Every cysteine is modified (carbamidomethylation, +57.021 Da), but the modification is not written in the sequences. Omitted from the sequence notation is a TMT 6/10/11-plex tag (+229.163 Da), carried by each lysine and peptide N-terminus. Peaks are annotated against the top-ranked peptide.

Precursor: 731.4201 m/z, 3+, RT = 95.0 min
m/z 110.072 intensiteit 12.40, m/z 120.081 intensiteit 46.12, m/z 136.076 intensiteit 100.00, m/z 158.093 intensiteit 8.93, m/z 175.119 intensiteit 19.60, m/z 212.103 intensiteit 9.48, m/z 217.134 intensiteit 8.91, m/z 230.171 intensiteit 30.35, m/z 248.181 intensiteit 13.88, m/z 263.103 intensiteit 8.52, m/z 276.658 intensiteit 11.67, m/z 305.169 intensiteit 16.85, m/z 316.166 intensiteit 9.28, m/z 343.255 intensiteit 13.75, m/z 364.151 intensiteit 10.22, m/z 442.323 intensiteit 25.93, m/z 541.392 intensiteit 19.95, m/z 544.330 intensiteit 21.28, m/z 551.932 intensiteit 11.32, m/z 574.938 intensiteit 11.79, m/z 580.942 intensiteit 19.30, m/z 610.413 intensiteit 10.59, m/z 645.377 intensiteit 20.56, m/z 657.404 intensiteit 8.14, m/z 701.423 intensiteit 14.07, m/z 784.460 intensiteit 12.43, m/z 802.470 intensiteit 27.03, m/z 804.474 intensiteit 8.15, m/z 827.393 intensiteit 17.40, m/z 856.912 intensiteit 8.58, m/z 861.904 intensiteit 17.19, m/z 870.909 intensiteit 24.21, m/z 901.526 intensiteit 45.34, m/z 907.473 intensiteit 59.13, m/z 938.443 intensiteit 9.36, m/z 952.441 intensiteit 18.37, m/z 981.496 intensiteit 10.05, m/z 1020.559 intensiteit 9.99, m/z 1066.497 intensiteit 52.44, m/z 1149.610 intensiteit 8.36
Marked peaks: y(1) at 175.12 | y(6) at 657.40 | y(7) at 804.47 | y(8) at 901.53 | b(1) at 343.26 | b(2) at 442.32 | b(3) at 541.39 | b(4) at 701.42 | b(5) at 802.47 | y(1)-NH3 at 158.09 | b(5)-H2O at 784.46 | internal-PFA at 316.17 | Imm-F at 120.08 | whole tag at 230.17
Proposed sequence: IVVCTIQTFPFALQAVR (0.99)
Chemical formula: C99[13C]4H167N24[15N]O25S; Calculated monoisotopic mass: 2191.2390 Da; Precursor mass error: -0.3 ppm; Share of listed intensity explained: 36%; Bond coverage: 9 of 16; Protein match: DEAD/DEAH box helicase-like (Synpcc7942_1065, Q31PC4)

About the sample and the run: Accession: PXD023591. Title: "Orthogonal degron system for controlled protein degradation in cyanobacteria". Material from Synechococcus elongatus PCC 7942 = FACHB-805 was analysed. Protease: trypsin.